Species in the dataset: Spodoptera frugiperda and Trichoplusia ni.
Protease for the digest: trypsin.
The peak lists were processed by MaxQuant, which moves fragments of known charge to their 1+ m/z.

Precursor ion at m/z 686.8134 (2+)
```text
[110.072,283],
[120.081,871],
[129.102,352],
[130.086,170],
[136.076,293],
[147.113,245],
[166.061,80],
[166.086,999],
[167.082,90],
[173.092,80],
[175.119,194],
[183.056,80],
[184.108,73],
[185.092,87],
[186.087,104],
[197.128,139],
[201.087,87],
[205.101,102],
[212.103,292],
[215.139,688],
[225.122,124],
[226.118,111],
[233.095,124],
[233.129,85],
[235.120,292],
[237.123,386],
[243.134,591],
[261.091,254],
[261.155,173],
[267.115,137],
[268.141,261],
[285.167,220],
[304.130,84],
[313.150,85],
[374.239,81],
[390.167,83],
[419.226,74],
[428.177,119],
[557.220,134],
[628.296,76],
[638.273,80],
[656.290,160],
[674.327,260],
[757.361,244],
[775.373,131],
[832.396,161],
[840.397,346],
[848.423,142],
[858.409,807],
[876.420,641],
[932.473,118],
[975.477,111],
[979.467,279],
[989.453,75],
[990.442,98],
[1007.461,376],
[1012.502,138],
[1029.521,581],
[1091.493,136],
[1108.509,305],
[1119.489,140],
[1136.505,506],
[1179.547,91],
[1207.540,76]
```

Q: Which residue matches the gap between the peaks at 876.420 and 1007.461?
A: Delta = 131.041; match: methionine (M) (residue mass 131.040).

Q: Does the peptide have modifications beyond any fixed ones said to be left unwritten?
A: No, none.

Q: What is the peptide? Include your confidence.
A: QRPYETTMEAF
Estimated confidence: 0.99
Alternatives: none in contention

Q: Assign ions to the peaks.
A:
ion	m/z
y1	166.09
y2	237.12
b2	285.17
b5	674.33
b6	775.37
b7	876.42
b8	1007.46
b9	1136.51
b10	1207.54
b2-NH3	268.14
b6-H2O	757.36
b7-H2O	858.41
b8-H2O	989.45
b8-NH3	990.44
a7	848.42
a8	979.47
a9	1108.51
a10	1179.55
int(EA-CO)	173.09
int(EA)	201.09
int(TM-CO)	205.10
int(TM)	233.10
int(ME)	261.09
int(PYE)	390.17
immonium F	120.08
immonium Y	136.08

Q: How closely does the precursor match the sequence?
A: The error is -0.5 ppm, given a calculated m/z of 686.8137.